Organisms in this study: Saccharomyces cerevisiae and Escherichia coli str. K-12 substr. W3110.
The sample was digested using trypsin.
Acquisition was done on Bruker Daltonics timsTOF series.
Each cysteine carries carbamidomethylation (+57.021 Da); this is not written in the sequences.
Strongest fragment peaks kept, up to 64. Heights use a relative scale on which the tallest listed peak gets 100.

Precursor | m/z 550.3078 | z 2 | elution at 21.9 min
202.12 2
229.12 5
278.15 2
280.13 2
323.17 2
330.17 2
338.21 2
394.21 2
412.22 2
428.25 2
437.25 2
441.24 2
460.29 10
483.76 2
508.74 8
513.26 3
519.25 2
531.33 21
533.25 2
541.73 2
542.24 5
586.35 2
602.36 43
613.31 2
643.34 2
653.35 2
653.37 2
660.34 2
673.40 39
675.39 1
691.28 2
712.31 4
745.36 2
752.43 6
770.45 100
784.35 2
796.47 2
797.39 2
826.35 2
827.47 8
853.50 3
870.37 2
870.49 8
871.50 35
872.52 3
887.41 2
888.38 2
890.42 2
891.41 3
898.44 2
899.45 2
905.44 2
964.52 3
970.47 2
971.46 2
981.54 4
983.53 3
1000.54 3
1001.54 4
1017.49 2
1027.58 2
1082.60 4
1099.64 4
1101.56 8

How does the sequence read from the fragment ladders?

The precursor, m/z 550.3078 with charge state 2+, has neutral mass 1098.601 Da.

We read the y series from the C-terminus, starting from water plus a proton (19.018):
y? 460.29: +441.27 = a gap, not read here
y? 531.33: +71.04 = A
y? 602.36: +71.03 = A
y? 673.40: +71.04 = A
y? 770.45: +97.05 = P
y? 871.50: +101.05 = T
y? 1000.54: +129.04 = E
From the last y ion to the intact peptide (MH+): 99.07 = V

From a start of one proton (1.007), the b ions read from the N-terminal end:
b2 229.12: +228.11 = perhaps D + L/I, or E + V, or M + P (order unknown)
b3 330.17: +101.05 = T

Putting the steps together: VETPAAA[gap 441.27]. This is not a full sequence.

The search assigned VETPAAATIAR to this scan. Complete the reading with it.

- TIAR: calculated 441.270, observed 441.27
Its calculated mass is 1098.603 Da, and the precursor gives 1098.601.

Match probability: 99%
Peak annotations: 770.45: y8, 602.36: y6, 673.40: y7, 871.50: y9, 531.33: y5, 460.29: y4, 752.43: y8-H2O, 229.12: b2, 983.53: y10-NH3, 1000.54: y10, 853.50: y9-H2O, 330.17: b3